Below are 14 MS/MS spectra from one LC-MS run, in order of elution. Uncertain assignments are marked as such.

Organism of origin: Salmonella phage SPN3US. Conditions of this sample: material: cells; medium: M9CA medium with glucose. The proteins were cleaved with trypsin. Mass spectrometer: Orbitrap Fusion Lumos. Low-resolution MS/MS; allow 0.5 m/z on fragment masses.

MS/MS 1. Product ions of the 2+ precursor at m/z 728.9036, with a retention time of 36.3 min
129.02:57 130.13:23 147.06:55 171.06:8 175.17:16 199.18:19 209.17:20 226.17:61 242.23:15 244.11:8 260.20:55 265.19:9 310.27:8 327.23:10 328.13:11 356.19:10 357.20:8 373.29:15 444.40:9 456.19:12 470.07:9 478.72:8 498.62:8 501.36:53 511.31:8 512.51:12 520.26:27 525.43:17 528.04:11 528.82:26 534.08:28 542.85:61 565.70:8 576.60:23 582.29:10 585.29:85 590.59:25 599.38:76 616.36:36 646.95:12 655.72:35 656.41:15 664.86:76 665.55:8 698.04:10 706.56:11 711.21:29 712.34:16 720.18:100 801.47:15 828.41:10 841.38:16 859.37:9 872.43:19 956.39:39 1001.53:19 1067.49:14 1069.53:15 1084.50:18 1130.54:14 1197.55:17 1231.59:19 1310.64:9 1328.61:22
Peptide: KPTEEAK(+57.02)DGALIK, fair
Precursor neutral mass: 1455.793 Da
Assignments:
- 720.18: precursor-H2O^2
- 585.29: b5
- 599.38: b11^2
- 664.86: y12^2
- 226.17: b2
- 542.85: b10^2
- 129.02: y1-H2O
- 147.06: y1
- 260.20: y2
- 501.36: y5
- 956.39: b8
- 616.36: y6
- 1328.61: y12
- 209.17: b2-NH3
- 1001.53: y9
- 872.43: y8
- 1231.59: y11
- 1084.50: b10
- 1197.55: b11
- 841.38: b7
- 801.47: y7
- 373.29: y3
- 1067.49: b10-NH3
- 1130.54: y10
- 456.19: b4
- 356.19: y3-NH3
- 327.23: b3
- 1310.64: b12
- 444.40: y4
- 310.27: b3-NH3
- 565.70: y10^2
- 478.72: b8^2

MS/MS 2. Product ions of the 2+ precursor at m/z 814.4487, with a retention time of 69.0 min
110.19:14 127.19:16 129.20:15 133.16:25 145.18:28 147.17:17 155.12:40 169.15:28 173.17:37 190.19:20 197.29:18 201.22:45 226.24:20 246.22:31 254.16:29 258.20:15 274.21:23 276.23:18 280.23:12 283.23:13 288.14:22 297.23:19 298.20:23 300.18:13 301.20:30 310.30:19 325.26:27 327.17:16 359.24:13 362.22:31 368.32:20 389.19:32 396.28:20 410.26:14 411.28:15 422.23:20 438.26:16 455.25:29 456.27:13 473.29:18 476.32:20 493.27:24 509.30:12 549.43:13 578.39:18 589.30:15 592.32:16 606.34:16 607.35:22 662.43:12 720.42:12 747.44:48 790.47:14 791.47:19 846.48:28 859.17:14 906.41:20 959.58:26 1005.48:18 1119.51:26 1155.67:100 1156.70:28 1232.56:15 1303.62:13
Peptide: (+26.02)-QVAIANPM(+15.99)ALPFVSK, tentative
Precursor neutral mass: 1626.883 Da
Assignments:
- 155.12: b1
- 254.16: b2
- 325.26: b3
- 1119.51: y10
- 226.24: a2
- 297.23: a3
- 1005.48: y9
- 147.17: y1
- 127.19: a1
- 438.26: b4
- 606.34: b6-NH3
- 129.20: y1-H2O
- 410.26: a4
- 1303.62: y12
- 509.30: b5
- 720.42: b7

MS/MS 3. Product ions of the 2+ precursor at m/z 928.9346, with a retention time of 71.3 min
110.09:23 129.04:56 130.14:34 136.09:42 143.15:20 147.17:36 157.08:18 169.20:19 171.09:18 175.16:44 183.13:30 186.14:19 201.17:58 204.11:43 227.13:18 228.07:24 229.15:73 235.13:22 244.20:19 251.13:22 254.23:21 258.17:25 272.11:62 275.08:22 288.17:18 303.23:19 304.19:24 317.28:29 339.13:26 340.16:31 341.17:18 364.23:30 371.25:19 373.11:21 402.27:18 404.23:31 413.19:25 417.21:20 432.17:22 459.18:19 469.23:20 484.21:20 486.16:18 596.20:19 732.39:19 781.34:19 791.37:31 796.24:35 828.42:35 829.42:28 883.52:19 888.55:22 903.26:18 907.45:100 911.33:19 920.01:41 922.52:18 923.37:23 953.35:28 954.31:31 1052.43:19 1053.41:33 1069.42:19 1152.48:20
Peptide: DLMGC(+57.02)QVVTAEGYDLGK via the M+1 peak, firm
Explained intensity: 26%; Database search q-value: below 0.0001; Precursor neutral mass: 1855.855 Da (M+1 peak); Stretches of unproven order: D1-L2, M3-G4, C5-V7, T9-A10, E11-Y13
Assignments:
- 229.15: b2
- 201.17: a2
- 129.04: y1-H2O
- 204.11: y2
- 136.09: imm. Y
- 147.17: y1
- 317.28: y3
- 953.35: y9
- 432.17: y4
- 417.21: b4
- 186.14: y2-H2O
- 781.34: y7
- 1052.43: y10

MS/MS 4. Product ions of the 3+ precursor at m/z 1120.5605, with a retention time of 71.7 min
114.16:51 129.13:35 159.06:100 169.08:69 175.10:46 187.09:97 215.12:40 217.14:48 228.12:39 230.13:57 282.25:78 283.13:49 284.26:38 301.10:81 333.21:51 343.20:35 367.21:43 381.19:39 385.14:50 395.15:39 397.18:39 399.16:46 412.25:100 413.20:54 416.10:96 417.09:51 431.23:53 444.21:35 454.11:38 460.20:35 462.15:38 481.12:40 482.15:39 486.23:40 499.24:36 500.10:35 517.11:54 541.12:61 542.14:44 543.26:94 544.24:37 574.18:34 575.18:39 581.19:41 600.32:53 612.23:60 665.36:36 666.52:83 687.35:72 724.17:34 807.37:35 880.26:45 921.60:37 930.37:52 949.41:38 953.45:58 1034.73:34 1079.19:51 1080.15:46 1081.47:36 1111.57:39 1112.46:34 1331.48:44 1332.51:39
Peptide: DANDTGSTDVQVALLTAQIN(+0.98)HLQGHFAEHKK, good; else DANDTGSTDVQVALLTAQ(+0.98)INHLQGHFAEHKK, speculative
The peaks do not settle the modification site.
Explained intensity: 29%; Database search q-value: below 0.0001; Precursor neutral mass: 3358.660 Da; Stretches of unproven order: D1-A2, S7-V12, A13-L15, A17-L22, G24-F26, H29-K31
Assignments under the best match:
- 412.25: y3
- 159.06: a2
- 187.09: b2
- 416.10: b4
- 301.10: b3
- 541.12: y4
- 612.23: y5
- 953.45: y8
- 517.11: b5
- 930.37: y16^2
- 1079.19: y19^2
- 880.26: y15^2
- 1081.47: y9
- 574.18: b6

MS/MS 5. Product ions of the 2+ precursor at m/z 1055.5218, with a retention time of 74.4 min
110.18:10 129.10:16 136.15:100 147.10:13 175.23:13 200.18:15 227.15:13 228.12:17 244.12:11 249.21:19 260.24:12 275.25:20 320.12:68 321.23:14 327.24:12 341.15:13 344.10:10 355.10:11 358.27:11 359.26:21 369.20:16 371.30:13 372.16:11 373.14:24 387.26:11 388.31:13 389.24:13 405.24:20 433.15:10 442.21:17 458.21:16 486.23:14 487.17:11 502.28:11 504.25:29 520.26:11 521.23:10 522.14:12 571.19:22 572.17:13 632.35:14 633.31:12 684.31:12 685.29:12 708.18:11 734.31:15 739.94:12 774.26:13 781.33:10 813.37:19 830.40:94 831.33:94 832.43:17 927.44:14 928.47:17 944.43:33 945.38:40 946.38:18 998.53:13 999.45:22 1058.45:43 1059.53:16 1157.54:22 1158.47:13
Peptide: VGYINDQYVLNPTQ(+0.98)DELK, fair; else VGYINDQYVLN(+0.98)PTQDELK, speculative
The peaks do not settle the modification site.
Precursor neutral mass: 2109.029 Da
Assignments under the best match:
- 136.15: imm. Y
- 830.40: y14-H2O^2
- 320.12: b3
- 1058.45: y9
- 945.38: y8
- 504.25: y4
- 1157.54: y10
- 405.24: a4
- 813.37: y7-H2O
- 946.38: y8 13C
- 129.10: a2 or y1-H2O
- 1059.53: y9 13C
- 734.31: y6
- 486.23: y4-H2O
- 1158.47: y10 13C
- 147.10: y1
- 260.24: y2
- 433.15: b4

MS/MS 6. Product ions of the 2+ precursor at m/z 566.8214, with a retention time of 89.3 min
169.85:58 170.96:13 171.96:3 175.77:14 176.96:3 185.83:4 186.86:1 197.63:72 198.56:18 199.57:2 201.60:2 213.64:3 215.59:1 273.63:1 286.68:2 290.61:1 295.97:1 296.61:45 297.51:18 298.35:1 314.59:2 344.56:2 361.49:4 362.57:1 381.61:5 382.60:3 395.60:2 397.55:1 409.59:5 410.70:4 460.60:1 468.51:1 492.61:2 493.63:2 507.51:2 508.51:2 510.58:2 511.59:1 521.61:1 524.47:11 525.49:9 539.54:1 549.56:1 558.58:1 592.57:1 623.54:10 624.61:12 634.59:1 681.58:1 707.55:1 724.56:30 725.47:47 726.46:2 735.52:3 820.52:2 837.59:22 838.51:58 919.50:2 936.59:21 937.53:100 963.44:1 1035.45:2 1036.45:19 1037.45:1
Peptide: PVVITVYADR, good
Explained intensity: 24%; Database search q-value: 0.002; Precursor neutral mass: 1131.628 Da; Stretches of unproven order: P1-V2, A8-R10
Assignments:
- 296.61: b3
- 724.56: y6
- 837.59: y7
- 936.59: y8
- 524.47: y4
- 623.54: y5
- 409.59: b4
- 381.61: a4
- 361.49: y3
- 492.61: b5-H2O
- 507.51: y4-NH3
- 510.58: b5
- 362.57: y3 13C

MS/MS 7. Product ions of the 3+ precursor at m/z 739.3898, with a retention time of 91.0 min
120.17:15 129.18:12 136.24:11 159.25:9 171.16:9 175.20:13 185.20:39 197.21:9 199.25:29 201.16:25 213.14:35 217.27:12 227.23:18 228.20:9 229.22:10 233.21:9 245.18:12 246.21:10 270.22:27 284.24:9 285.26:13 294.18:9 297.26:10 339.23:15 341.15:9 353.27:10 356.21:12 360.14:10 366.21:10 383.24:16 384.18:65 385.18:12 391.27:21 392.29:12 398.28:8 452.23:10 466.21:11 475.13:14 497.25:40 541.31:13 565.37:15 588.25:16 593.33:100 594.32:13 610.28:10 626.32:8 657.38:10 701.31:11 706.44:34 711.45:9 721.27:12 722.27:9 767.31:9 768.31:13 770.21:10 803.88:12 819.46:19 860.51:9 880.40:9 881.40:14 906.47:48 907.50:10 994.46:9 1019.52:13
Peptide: (+26.02)-DAGNIIIDDEDISLLPLHAR, good
Explained intensity: 50%; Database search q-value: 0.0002; Precursor neutral mass: 2215.148 Da; Stretches of unproven order: D1-A2, I7-D11, P16-L17
Assignments:
- 593.33: y5
- 384.18: b4
- 906.47: y8
- 497.25: b5
- 185.20: a2
- 213.14: b2
- 706.44: y6
- 270.22: b3
- 819.46: y7
- 383.24: y3
- 594.32: y5 13C
- 175.20: y1
- 1019.52: y9
- 356.21: a4
- 385.18: b4 13C
- 246.21: y2
- 610.28: b6
- 366.21: y3-NH3 or b4-H2O
- 907.50: y8 13C
- 860.51: y15^2

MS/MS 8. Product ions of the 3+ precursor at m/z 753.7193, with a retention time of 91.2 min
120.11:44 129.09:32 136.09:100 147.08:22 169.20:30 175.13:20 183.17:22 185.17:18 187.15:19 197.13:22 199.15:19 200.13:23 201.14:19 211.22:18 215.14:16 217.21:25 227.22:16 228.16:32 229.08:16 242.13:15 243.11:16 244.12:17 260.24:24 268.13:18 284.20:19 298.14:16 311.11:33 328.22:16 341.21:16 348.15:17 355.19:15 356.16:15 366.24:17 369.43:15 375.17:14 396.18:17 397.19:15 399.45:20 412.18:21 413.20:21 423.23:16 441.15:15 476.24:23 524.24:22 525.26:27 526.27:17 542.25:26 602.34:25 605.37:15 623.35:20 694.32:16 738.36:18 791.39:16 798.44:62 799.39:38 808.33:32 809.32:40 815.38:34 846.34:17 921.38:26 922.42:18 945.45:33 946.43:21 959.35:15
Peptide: QQAITPVAYDSYLNAFTDLK via the M+1 peak, firm
Explained intensity: 40%; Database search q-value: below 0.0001; Precursor neutral mass: 2258.136 Da (M+1 peak); Stretches of unproven order: Q1-A3, P6-V7, Y9-Y12
Assignments:
- 136.09: imm. Y
- 120.11: imm. F
- 809.32: b8
- 808.33: y7
- 129.09: y1-H2O or b2^2
- 525.26: b5-NH3
- 542.25: b5
- 921.38: y8
- 260.24: y2
- 476.24: y4
- 147.08: y1
- 524.24: b5-H2O
- 623.35: y5
- 922.42: y8 13C
- 738.36: b7
- 243.11: y2-NH3
- 694.32: y6
- 423.23: b4-H2O
- 791.39: b8-H2O or y7-NH3
- 328.22: b3
- 441.15: b4
- 242.13: y2-H2O
- 375.17: y3

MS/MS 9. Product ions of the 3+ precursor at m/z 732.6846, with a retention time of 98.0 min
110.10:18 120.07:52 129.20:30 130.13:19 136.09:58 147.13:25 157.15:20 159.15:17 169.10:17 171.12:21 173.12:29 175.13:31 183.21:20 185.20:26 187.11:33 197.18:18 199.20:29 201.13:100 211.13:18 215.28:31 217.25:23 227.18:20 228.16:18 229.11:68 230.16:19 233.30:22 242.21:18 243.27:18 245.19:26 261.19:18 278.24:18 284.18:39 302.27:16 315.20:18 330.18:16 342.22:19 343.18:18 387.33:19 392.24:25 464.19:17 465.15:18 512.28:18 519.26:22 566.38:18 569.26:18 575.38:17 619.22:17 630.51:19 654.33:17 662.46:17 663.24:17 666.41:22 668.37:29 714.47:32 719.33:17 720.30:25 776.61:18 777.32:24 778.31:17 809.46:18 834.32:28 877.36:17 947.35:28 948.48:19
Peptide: DIITSIIDGGMEYDHASVMK via the M+1 peak, good
Explained intensity: 23%; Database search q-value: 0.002; From protein: Putative helicase (SPN3US_0073, G5DEG6); Precursor neutral mass: 2195.032 Da (M+1 peak); Stretches of unproven order: D1-I2, T4-I7, D8-A16, S17-V18
Assignments:
- 201.13: a2
- 229.11: b2
- 136.09: imm. Y
- 147.13: y1
- 720.30: y13^2
- 342.22: b3
- 278.24: y2
- 211.13: b2-H2O
- 110.10: imm. H
- 464.19: y4

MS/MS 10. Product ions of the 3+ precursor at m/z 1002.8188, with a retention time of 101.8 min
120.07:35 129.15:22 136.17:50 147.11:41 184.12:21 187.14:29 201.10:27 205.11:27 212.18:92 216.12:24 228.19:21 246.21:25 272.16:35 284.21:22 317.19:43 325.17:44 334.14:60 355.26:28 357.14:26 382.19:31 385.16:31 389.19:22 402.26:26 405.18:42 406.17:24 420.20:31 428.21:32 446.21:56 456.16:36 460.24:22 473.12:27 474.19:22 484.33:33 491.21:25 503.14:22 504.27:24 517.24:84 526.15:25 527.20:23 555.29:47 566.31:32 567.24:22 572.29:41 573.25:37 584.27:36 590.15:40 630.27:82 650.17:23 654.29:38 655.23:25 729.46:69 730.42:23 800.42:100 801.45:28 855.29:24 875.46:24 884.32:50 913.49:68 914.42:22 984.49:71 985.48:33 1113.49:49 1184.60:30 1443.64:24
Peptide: GM(+15.99)NTAVGDEGGYAPNLGSN(+0.98)AEALAVIAEAVK, fair; else GM(+15.99)NTAVGDEGGYAPN(+0.98)LGSNAEALAVIAEAVK, speculative
The peaks do not settle the modification site.
Precursor neutral mass: 3005.435 Da
Assignments under the best match:
- 800.42: y8
- 517.24: y5
- 630.27: y6
- 984.49: y10
- 729.46: y7
- 913.49: y9
- 446.21: y4
- 136.17: imm. Y
- 884.32: y18^2
- 1113.49: y11
- 317.19: y3
- 147.11: y1
- 590.15: b6
- 985.48: y10 13C
- 420.20: b4
- 1184.60: y12
- 187.14: b2-H2O
- 801.45: y8 13C
- 205.11: b2
- 473.12: b5-H2O
- 246.21: y2
- 491.21: b5
- 875.46: y18-H2O^2
- 1443.64: y15
- 730.42: y7 13C
- 914.42: y9 13C
- 503.14: b11^2
- 129.15: y1-H2O
- 228.19: y2-H2O

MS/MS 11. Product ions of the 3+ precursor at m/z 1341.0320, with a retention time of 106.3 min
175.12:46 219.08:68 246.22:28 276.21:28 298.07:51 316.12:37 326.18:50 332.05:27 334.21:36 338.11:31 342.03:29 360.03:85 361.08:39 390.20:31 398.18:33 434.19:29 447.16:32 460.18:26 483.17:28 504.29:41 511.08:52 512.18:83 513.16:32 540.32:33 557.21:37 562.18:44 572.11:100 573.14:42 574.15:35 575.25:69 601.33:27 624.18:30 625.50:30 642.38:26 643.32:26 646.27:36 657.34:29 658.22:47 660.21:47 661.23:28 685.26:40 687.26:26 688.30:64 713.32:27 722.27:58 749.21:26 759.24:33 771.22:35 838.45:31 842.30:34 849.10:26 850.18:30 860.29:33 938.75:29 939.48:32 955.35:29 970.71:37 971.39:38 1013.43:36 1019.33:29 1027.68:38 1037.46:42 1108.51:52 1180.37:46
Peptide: LM(+15.99)HIHENRPGVLTALNQIFAEQGVNIAAQYLQTSAR via the M+1 peak, tentative; else LM(+15.99)HIHENRPGVLTALN(+0.98)QIFAEQGVNIAAQYLQTSAR, speculative; else LM(+15.99)HIHENRPGVLTALNQIFAEQGVN(+0.98)IAAQYLQTSAR, speculative; else LM(+15.99)HIHEN(+0.98)RPGVLTALNQIFAEQGVNIAAQYLQTSAR, speculative
Either deamidation, or the instrument picked a heavier isotope.
Precursor neutral mass: 4020.074 Da (M+1 peak)
Assignments under the best match:
- 1108.51: y10
- 175.12: y1
- 562.18: y5
- 1037.46: y9
- 1027.68: b18^2
- 398.18: b3
- 838.45: y7
- 850.18: b15^2
- 434.19: y4
- 657.34: y6-H2O
- 483.17: a4
- 246.22: y2
- 601.33: b10^2

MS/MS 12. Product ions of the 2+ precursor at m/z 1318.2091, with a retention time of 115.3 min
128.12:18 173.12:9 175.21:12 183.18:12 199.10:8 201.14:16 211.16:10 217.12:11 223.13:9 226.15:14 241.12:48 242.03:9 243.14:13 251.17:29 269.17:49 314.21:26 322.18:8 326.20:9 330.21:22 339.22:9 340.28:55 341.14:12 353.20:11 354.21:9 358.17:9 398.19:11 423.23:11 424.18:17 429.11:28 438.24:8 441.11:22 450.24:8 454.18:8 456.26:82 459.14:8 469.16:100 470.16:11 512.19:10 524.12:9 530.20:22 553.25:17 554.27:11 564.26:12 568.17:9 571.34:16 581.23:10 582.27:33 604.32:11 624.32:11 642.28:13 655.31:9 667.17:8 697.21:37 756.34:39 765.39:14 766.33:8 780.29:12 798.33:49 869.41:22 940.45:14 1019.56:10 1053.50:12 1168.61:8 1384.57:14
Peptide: (+42.01)-LIAELDTPAATLSEDLALNADPLVK, good
Explained intensity: 62%; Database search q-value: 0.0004; From protein: Uncharacterized protein (SPN3US_0252, G5DEZ5); Precursor neutral mass: 2634.404 Da; Stretches of unproven order: L1-I2, P8-L12, S13-E14, P22-K25
Assignments:
- 469.16: b4
- 456.26: y4
- 340.28: b3
- 269.17: b2
- 798.33: b7
- 241.12: a2
- 756.34: y7
- 697.21: b6
- 582.27: b5
- 251.17: b2-H2O
- 869.41: y8
- 441.11: a4
- 128.12: a1
- 553.25: y5-H2O
- 571.34: y5
- 940.45: y9
- 1384.57: y13
- 642.28: y6
- 564.26: b5-H2O
- 780.29: b7-H2O
- 1053.50: y10
- 470.16: b4 13C
- 624.32: y6-H2O
- 322.18: b3-H2O
- 438.24: y4-H2O
- 1168.61: y11

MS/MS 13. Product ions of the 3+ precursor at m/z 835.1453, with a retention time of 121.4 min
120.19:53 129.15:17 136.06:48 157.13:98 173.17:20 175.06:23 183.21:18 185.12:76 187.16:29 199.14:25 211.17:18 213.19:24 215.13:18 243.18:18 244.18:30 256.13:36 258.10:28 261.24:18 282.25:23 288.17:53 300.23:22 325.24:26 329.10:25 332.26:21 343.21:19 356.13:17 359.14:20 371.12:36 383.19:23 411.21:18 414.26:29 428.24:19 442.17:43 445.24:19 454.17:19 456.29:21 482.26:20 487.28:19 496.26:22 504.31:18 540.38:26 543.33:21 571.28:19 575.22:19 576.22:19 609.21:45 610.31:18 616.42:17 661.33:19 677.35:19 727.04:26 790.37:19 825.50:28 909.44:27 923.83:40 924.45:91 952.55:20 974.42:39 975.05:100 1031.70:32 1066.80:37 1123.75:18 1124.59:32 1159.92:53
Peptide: AIADAITPALLHEVIAILHHDLR via the M+1 peak, firm
Explained intensity: 44%; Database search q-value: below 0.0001; Precursor neutral mass: 2502.414 Da (M+1 peak); Stretches of unproven order: A1-I2, P8-L11, H12-I15, A16-I17, H20-D21
Assignments:
- 975.05: y17^2
- 157.13: a2
- 924.45: y16^2
- 185.12: b2
- 1159.92: y21^2
- 288.17: y2
- 442.17: b5
- 974.42: y8
- 1066.80: y19^2
- 371.12: b4
- 256.13: b3
- 1124.59: y20^2
- 540.38: y4
- 727.04: y12^2
- 175.06: y1
- 677.35: y5
- 790.37: y6
- 343.21: a4
- 616.42: y16^3

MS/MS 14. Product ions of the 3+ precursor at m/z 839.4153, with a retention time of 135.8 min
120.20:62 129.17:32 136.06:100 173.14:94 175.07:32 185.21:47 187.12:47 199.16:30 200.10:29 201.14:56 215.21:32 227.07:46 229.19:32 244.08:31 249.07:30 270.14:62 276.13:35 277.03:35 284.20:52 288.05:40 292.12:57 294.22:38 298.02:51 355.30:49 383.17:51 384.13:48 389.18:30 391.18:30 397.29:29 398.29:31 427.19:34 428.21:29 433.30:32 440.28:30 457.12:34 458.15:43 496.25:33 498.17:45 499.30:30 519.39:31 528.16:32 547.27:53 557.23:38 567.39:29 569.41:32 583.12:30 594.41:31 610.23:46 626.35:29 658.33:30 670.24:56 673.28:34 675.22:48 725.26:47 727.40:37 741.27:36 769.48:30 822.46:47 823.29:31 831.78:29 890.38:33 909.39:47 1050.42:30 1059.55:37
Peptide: LDMDNDFKTWVGVIHSFARHK, speculative; else QVKAANPQAKYFC(+57.02)DPVMGHPEK via the M+1 peak, speculative
Another sequence also explains some of the peaks.
Precursor neutral mass: 2515.224 Da
Assignments under the best match:
- 120.20: imm. F
- 201.14: a2
- 284.20: y2
- 229.19: b2
- 658.33: y5
- 769.48: y13^2
- 440.28: y3
- 567.39: y10-H2O^2
- 626.35: y11^2